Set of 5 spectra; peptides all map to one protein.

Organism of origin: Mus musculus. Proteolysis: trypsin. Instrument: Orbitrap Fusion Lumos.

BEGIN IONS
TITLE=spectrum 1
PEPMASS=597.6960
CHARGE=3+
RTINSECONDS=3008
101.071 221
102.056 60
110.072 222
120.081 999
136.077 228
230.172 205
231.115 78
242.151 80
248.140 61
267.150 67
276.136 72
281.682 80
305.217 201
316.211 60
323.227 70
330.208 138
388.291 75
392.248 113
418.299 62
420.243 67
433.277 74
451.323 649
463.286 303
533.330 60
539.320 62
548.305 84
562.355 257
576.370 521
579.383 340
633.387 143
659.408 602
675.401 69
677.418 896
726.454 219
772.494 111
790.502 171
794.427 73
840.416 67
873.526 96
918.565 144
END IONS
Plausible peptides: {"(+304.21)-SALTIQFFQK(+304.21)": 0.99}
Assignments: 101.071 (Q immonium), 120.081 (F immonium), 242.151 (IQ internal), 248.140 (QF-CO internal), 276.136 (QF internal), 281.682 (y2-NH3 2+), 305.217 (whole tag), 392.248 (b1), 451.323 (y1), 463.286 (b2), 562.355 (y2-NH3), 576.370 (b3), 579.383 (y2), 659.408 (b4-H2O), 677.418 (b4), 726.454 (y3), 772.494 (b5-H2O), 790.502 (b5), 873.526 (y4), 918.565 (b6)

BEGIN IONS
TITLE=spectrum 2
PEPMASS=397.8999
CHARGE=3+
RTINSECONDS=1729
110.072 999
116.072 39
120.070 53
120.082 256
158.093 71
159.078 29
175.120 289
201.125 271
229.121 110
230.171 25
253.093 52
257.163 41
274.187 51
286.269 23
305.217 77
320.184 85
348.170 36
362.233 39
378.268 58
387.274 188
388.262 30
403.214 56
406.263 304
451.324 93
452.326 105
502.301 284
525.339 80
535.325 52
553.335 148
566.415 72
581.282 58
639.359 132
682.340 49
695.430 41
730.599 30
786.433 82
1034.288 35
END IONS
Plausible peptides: {"(+304.21)-TFHDLVR": 0.99}
Assignments: 110.072 (H immonium), 120.082 (F immonium), 158.093 (y1-NH3), 175.120 (y1), 201.125 (DL-CO internal), 229.121 (DL internal), 253.093 (HD internal), 257.163 (y2-NH3), 274.187 (y2), 305.217 (whole tag), 320.184 (y5 2+), 378.268 (a1), 387.274 (y3), 403.214 (b4 2+), 406.263 (b1), 502.301 (y4), 525.339 (a2), 535.325 (b2-H2O), 553.335 (b2), 639.359 (y5), 786.433 (y6)

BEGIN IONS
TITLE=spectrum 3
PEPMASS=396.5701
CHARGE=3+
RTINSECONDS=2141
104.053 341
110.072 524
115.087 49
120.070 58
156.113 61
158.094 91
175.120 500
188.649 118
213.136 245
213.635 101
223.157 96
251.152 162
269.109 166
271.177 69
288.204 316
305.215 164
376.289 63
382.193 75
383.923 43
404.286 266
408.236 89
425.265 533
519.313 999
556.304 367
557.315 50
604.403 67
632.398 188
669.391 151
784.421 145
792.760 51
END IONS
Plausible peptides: {"(+304.21)-VDLMHLR": 0.99}
Assignments: 104.053 (M immonium), 110.072 (H immonium), 158.094 (y1-NH3), 175.120 (y1), 213.136 (y3 2+), 213.635 (y3 2+ isotope), 223.157 (HL-CO internal), 251.152 (HL internal), 269.109 (MH internal), 271.177 (y2-NH3), 288.204 (y2), 305.215 (whole tag), 376.289 (a1), 382.193 (LMH internal), 404.286 (b1), 408.236 (y3-NH3), 425.265 (y3), 519.313 (b2), 556.304 (y4), 604.403 (a3), 632.398 (b3), 669.391 (y5), 784.421 (y6)

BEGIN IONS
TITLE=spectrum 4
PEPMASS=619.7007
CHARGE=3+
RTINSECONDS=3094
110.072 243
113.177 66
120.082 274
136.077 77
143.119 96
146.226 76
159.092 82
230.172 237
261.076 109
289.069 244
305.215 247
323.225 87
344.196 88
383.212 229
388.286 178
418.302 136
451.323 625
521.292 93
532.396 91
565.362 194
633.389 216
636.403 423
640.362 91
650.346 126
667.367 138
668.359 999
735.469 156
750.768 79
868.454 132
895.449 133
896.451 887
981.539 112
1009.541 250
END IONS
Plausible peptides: {"(+304.21)-ESFPMILVANK(+304.21)": 0.99}
Assignments: 120.082 (F immonium), 305.215 (whole tag), 451.323 (y1), 521.292 (b2), 565.362 (y2), 636.403 (y3), 640.362 (a3), 650.346 (b3-H2O), 668.359 (b3), 735.469 (y4), 868.454 (a5), 896.451 (b5), 981.539 (a6), 1009.541 (b6)

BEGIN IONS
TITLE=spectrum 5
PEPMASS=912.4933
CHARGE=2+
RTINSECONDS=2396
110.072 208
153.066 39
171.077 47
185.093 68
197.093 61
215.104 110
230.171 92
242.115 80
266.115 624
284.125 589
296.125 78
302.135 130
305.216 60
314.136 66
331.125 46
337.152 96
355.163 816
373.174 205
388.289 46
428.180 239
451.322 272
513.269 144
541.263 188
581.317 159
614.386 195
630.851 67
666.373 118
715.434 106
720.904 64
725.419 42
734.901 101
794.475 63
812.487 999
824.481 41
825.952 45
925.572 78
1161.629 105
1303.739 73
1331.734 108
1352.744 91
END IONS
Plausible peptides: {"(+42.01)-ATSAVPSENLPTYK(+304.21)": 0.99}
Assignments: 185.093 (PS internal), 197.093 (b2-H2O), 215.104 (b2), 284.125 (b3-H2O), 296.125 (PSE-H2O internal), 302.135 (b3), 305.216 (whole tag), 314.136 (PSE internal), 331.125 (SEN internal), 355.163 (b4-H2O), 373.174 (b4), 428.180 (PSEN internal), 451.322 (y1), 541.263 (PSENL internal), 614.386 (y2), 715.434 (y3), 794.475 (y4-H2O), 812.487 (y4), 925.572 (y5), 1352.744 (y9)

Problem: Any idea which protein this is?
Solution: Ras-related protein M-Ras (Mras, O08989).

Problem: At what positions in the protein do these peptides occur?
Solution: ATSAVPSENLPTYK (2-15), SALTIQFFQK (27-36), ESFPMILVANK (117-127), VDLMHLR (128-134), TFHDLVR (167-173).

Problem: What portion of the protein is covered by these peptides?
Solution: The coverage comes to 49 of 208 residues, or 24%.